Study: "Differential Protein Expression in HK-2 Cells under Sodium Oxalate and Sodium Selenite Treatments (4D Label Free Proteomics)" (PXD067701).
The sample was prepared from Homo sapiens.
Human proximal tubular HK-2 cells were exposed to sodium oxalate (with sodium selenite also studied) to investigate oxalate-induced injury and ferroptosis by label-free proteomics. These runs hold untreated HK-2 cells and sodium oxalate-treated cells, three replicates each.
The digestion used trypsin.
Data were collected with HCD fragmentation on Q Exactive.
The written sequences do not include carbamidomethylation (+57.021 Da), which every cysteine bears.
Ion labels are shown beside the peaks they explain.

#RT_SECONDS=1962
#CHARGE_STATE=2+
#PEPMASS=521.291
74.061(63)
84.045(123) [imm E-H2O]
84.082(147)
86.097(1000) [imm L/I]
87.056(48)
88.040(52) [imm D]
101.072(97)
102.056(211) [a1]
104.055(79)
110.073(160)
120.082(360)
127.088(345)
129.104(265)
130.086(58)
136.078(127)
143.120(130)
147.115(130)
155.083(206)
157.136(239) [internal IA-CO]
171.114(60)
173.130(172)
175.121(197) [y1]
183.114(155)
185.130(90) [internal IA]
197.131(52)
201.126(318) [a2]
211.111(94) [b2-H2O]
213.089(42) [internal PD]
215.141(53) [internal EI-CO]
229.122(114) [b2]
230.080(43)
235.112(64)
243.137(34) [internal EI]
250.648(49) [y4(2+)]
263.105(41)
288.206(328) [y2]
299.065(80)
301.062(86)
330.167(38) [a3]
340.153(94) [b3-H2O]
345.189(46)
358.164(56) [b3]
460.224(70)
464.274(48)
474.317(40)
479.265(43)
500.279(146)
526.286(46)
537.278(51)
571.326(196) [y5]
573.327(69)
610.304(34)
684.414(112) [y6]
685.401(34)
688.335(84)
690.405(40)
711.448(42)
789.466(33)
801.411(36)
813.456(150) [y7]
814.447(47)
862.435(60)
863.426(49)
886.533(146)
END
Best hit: EVEIAPDIR
Reliability: 99%
Modifications: none
Formula: C45H76N12O16
Calculated mass: 1040.5502 Da
Explained intensity: 46%
Bonds covered: 6 of 8
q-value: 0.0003
From protein: Protein RRP5 homolog (PDCD11, Q14690)
Species: Homo sapiens
Observed mass: 1040.567 Da
Peptide ends: one end was not made by the enzyme
Order taken from the database: E1-V2, P6-D7